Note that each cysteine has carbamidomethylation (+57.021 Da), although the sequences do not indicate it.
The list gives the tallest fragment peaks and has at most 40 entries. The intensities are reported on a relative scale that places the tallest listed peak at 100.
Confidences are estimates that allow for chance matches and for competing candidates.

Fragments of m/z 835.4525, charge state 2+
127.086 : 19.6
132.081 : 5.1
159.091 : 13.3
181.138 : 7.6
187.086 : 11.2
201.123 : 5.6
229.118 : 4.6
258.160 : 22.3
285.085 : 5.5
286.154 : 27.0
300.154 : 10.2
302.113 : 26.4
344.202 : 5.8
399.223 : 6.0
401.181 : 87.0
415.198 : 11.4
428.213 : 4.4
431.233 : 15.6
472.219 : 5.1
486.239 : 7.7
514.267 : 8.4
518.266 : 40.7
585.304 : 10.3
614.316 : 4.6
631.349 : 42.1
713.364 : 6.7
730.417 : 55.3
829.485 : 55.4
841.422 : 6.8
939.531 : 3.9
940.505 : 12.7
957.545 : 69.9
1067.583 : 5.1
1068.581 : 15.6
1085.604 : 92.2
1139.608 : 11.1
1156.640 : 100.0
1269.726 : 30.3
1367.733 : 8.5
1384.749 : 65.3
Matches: {"VWDLAQQVVLSSYR[Label:13C(6)]": "confident, 99%"}
Mods: a heavy SILAC label on R14
Formula: C70[13C]6H118N20O22
Error: -1.6 ppm
Matched intensity: 92%
Bonds covered: 12 of 13
From protein: Methylosome protein WDR77 (WDR77, Q9BQA1)
Location: 151-164
Organism: Homo sapiens
Precursor neutral mass: 1668.890 Da
Interpreted peaks: [(181.138, "y1"), (344.202, "y2"), (431.233, "y3"), (518.266, "y4"), (631.349, "y5"), (730.417, "y6"), (829.485, "y7"), (957.545, "y8"), (1085.604, "y9"), (1156.640, "y10"), (1269.726, "y11"), (1384.749, "y12"), (286.154, "b2"), (401.181, "b3"), (514.267, "b4"), (585.304, "b5"), (713.364, "b6"), (841.422, "b7"), (939.531, "y8-H2O"), (1067.583, "y9-H2O"), (1068.581, "y9-NH3"), (1139.608, "y10-NH3"), (1367.733, "y12-NH3"), (258.160, "a2"), (201.123, "int LS"), (229.118, "int DL"), (300.154, "int DLA"), (302.113, "int WD"), (415.198, "int WDL"), (428.213, "int DLAQ"), (159.091, "Imm-W")]

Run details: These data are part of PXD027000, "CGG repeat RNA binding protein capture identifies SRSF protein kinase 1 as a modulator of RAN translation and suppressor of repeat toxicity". Origin (species): Homo sapiens. Experimental condition: strain: HEK293T; material: cells; extract: FLAG pull-down of PP7-tagged RNA. Enzymatic digestion was performed using trypsin. Data were collected with HCD fragmentation on Orbitrap Fusion.